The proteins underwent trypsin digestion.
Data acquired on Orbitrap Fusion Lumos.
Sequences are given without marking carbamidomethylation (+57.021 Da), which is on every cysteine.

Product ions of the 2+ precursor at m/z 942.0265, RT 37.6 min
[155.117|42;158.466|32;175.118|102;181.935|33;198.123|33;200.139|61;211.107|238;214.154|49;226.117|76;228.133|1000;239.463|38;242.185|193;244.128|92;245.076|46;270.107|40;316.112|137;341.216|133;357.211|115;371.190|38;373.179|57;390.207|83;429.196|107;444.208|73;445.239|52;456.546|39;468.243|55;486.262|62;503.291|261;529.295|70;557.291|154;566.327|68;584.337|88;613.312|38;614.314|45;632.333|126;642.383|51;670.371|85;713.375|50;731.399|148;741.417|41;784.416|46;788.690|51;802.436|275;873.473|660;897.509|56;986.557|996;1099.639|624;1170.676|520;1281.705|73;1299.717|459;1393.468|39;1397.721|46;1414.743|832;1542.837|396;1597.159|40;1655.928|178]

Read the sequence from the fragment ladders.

Precursor neutral mass is 1882.038 Da (m/z 942.0265, charge state 2+).

We read the y series from the C-terminus, starting from water plus a proton (19.018):
y1 175.118: +156.100 = R
y3 390.207: +215.089 = a gap consistent with N + T, or Q + S
y4 503.291: +113.084 = L/I
y5 632.333: +129.042 = E
y6 731.399: +99.066 = V
y7 802.436: +71.037 = A
y8 873.473: +71.037 = A
y9 986.557: +113.084 = L/I
y10 1099.639: +113.082 = L/I
y11 1170.676: +71.037 = A
y12 1299.717: +129.041 = E
y13 1414.743: +115.026 = D
y14 1542.837: +128.094 = K
y15 1655.928: +113.091 = L/I
Remainder from the last y ion to MH+: 227.12 = a gap consistent with L/I + N, or Q + V

Stepping through the b ions from the N-terminus, beginning from a proton (1.007):
b2 228.133: +227.126 = a gap consistent with A + R, or L/I + N, or Q + V
b3 341.216: +113.083 = L/I
b5 584.337: +243.121 = a gap consistent with D + K, or R + S
b6 713.375: +129.038 = E
b7 784.416: +71.041 = A

What the steps support is [227.126]LKDEALLAAVEL[215.089]R; they leave the rest open. L is written for L/I.

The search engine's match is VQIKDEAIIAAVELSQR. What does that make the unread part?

- VQ: calculated 227.127, observed 227.126
- SQ: calculated 215.091, observed 215.089
Its calculated mass is 1882.052 Da, and the precursor gives 1882.038.

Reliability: 0.99
Peaks accounted for:
| m/z | ion |
|---|---|
| 175.118 | y1 +R |
| 390.207 | y3 +SQ |
| 503.291 | y4 +L |
| 632.333 | y5 +E |
| 731.399 | y6 +V |
| 802.436 | y7 +A |
| 873.473 | y8 +A |
| 986.557 | y9 +I |
| 1099.639 | y10 +I |
| 1170.676 | y11 +A |
| 1299.717 | y12 +E |
| 1414.743 | y13 +D |
| 1542.837 | y14 +K |
| 1655.928 | y15 +I |
| 228.133 | b2 +VQ |
| 341.216 | b3 +I |
| 584.337 | b5 +KD |
| 713.375 | b6 +E |
| 784.416 | b7 +A |
| 373.179 | y3-NH3 |
| 486.262 | y4-NH3 |
| 1281.705 | y12-H2O |
| 1397.721 | y13-NH3 |
| 211.107 | b2-NH3 |
| 566.327 | b5-H2O |
| 200.139 | a2 |
| 242.185 | IK internal |
| 244.128 | KD internal |
| 245.076 | DE internal |
| 316.112 | DEA internal |
| 357.211 | IKD internal |
| 371.190 | AAVE internal |
| 429.196 | DEAI internal |
| 444.208 | KDEA internal |